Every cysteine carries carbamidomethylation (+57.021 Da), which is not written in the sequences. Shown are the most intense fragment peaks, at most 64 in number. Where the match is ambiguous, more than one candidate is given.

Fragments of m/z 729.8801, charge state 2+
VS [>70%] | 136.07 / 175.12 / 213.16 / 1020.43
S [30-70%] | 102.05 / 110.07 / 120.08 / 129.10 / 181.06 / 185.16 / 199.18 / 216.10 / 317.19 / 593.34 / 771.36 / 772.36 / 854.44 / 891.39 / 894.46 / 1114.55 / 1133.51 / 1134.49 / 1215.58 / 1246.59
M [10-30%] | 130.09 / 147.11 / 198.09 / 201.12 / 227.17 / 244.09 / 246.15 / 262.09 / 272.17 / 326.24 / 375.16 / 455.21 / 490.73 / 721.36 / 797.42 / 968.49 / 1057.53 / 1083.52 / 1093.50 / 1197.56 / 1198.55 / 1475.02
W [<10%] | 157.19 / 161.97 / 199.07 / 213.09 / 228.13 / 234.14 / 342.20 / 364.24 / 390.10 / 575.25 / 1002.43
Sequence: VLLIETNTNGNDR (99%)
Mods: none
Calculated mass: 1457.7474 Da
Explained intensity: 35%
Bond coverage: 6 of 12
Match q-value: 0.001
Protein match: PLXNA (MEDL_5069, A0A8S3Q068)
Species: Mytilus edulis
Residues the ladder does not order: V1-L2, T6-T8, N9-D12
Assignments: imm E = 102.05, y1 = 175.12, a2 = 185.16, b2 = 213.16, b3 = 326.24, y5 = 575.25, parent-17^2+ = 721.36, y8 = 891.39, y9-18 = 1002.43, y9 = 1020.43, y10 = 1133.51, y11 = 1246.59

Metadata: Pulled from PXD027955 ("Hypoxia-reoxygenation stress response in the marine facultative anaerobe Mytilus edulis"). The sample is from Mytilus edulis. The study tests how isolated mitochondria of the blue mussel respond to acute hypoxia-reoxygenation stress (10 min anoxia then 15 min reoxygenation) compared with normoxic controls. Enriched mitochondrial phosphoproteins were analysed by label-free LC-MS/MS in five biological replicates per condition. Sample conditions: material: digestive gland mitochondria; extract: phosphoprotein enrichment; treatment: normoxic control. Proteins were subjected to digestion with trypsin. Source instrument: Q Exactive.